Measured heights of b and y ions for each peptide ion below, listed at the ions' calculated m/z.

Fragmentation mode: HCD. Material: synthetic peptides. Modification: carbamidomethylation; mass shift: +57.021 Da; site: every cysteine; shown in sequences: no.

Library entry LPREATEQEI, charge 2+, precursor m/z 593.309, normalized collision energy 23
x=132.102 y=10 <y1>
x=261.145 y=10 <y2>
x=389.203 y=6 <y3>
x=463.241 y=23 <b8²⁺>
x=527.762 y=100 <b9²⁺>
x=536.767 y=7 <y9²⁺>
x=567.325 y=4 <b5>
x=668.373 y=9 <b6>
x=797.415 y=30 <b7>
x=925.474 y=50 <b8>
x=975.474 y=3 <y8>
x=1054.516 y=23 <b9>

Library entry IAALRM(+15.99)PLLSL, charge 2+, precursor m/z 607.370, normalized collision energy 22
x=132.102 y=9 <y1>
x=185.128 y=16 <b2>
x=219.134 y=94 <y2>
x=256.166 y=9 <b3>
x=332.218 y=25 <y3>
x=369.250 y=3 <b4>
x=385.223 y=3 <b7²⁺>
x=441.765 y=59 <b8²⁺>
x=498.307 y=78 <b9²⁺>
x=515.310 y=12 <y9²⁺>
x=525.351 y=6 <b5>
x=541.823 y=75 <b10²⁺>
x=550.828 y=6 <y10²⁺>
x=672.386 y=22 <b6>
x=689.390 y=6 <y6>
x=845.491 y=12 <y7>
x=882.523 y=59 <b8>
x=958.575 y=9 <y8>
x=995.607 y=100 <b9>
x=1029.613 y=25 <y9>
x=1082.639 y=6 <b10>
x=1100.650 y=9 <y10>

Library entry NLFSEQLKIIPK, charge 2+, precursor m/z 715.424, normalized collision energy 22
x=147.113 y=2 <y1>
x=228.134 y=18 <b2>
x=244.166 y=100 <y2>
x=357.250 y=11 <y3>
x=375.203 y=12 <b3>
x=462.235 y=3 <b4>
x=470.334 y=6 <y4>
x=528.327 y=4 <y9²⁺>
x=537.303 y=2 <b9²⁺>
x=593.845 y=1 <b10²⁺>
x=598.429 y=5 <y5>
x=601.861 y=36 <y10²⁺>
x=658.403 y=5 <y11²⁺>
x=711.513 y=3 <y6>
x=719.336 y=2 <b6>
x=832.420 y=7 <b7>
x=839.571 y=5 <y7>
x=960.515 y=5 <b8>
x=968.614 y=6 <y8>
x=1055.646 y=21 <y9>
x=1073.599 y=19 <b9>
x=1186.683 y=79 <b10>
x=1202.714 y=18 <y10>

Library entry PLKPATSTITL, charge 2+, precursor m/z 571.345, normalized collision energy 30
x=132.102 y=17 <y1>
x=211.144 y=13 <b2>
x=233.150 y=100 <y2>
x=339.239 y=17 <b3>
x=346.234 y=2 <y3>
x=398.732 y=18 <b8²⁺>
x=455.274 y=12 <b9²⁺>
x=505.798 y=17 <b10²⁺>
x=507.329 y=3 <b5>
x=608.377 y=6 <b6>
x=695.409 y=5 <b7>
x=796.456 y=27 <b8>
x=803.451 y=4 <y8>
x=909.540 y=32 <b9>
x=931.546 y=5 <y9>
x=1010.588 y=5 <b10>
x=1044.630 y=2 <y10>

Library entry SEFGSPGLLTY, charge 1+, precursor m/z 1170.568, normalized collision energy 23
x=508.204 y=3 <b5>
x=605.257 y=1 <b6>
x=662.278 y=3 <b7>
x=663.371 y=100 <y6>
x=750.403 y=7 <y7>
x=775.362 y=25 <b8>
x=807.425 y=5 <y8>
x=888.446 y=37 <b9>
x=954.493 y=8 <y9>
x=989.494 y=20 <b10>

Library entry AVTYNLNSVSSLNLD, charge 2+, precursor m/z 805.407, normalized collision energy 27
x=134.045 y=19 <y1>
x=171.113 y=46 <b2>
x=247.129 y=100 <y2>
x=272.160 y=42 <b3>
x=361.172 y=50 <y3>
x=549.267 y=33 <b5>
x=648.320 y=30 <y6>
x=662.351 y=42 <b6>
x=747.388 y=19 <y7>
x=776.394 y=21 <b7>
x=863.426 y=19 <b8>
x=962.494 y=26 <b9>
x=1363.685 y=26 <b13>

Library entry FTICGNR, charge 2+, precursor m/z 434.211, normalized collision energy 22
x=175.119 y=1 <y1>
x=249.123 y=41 <b2>
x=253.611 y=1 <y4²⁺>
x=310.153 y=33 <y5²⁺>
x=346.183 y=19 <y3>
x=360.677 y=8 <y6²⁺>
x=362.207 y=1 <b3>
x=506.214 y=70 <y4>
x=522.238 y=2 <b4>
x=619.298 y=100 <y5>
x=720.346 y=28 <y6>